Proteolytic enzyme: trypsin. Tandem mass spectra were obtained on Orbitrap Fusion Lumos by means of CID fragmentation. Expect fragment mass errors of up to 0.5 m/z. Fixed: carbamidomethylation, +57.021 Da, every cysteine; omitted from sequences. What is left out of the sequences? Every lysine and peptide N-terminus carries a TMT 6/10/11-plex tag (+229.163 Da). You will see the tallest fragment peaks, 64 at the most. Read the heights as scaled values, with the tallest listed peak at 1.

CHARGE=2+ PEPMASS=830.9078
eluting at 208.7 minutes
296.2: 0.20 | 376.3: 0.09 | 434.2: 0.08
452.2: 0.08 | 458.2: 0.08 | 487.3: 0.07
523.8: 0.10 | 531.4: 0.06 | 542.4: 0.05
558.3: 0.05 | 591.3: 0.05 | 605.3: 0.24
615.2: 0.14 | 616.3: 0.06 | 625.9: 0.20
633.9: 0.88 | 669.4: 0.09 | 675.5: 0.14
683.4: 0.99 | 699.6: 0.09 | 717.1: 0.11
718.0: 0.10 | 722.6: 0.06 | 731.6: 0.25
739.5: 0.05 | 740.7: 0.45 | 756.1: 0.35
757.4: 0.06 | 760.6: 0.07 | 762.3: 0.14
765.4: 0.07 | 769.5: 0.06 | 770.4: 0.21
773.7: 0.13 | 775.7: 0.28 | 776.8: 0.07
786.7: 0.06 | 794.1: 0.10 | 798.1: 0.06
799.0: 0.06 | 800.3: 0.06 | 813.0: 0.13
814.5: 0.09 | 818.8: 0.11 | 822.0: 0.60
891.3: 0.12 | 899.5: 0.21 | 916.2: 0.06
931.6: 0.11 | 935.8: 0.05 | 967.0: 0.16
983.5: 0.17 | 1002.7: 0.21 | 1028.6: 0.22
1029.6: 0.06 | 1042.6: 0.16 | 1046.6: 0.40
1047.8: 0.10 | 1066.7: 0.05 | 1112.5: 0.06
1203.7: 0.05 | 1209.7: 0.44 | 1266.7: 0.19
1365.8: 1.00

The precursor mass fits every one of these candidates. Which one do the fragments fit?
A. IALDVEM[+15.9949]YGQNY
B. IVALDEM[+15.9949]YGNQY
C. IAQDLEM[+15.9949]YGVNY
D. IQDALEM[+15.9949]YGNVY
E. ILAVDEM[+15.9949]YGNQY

C fits best. Compare the matched b and y ions: 2 for A, 0 for B, 12 for C, 9 for D and 0 for E.

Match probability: 99%
Fragment ions: 296.2 (y2); 434.2 (y4-H2O); 452.2 (y4); 542.4 (b3); 615.2 (y5); 616.3 (y5 isotope); 762.3 (y6); 770.4 (b5); 822.0 (precursor-H2O^2); 891.3 (y7); 899.5 (b6); 1028.6 (b7-H2O); 1046.6 (b7); 1209.7 (b8); 1266.7 (b9); 1365.8 (b10)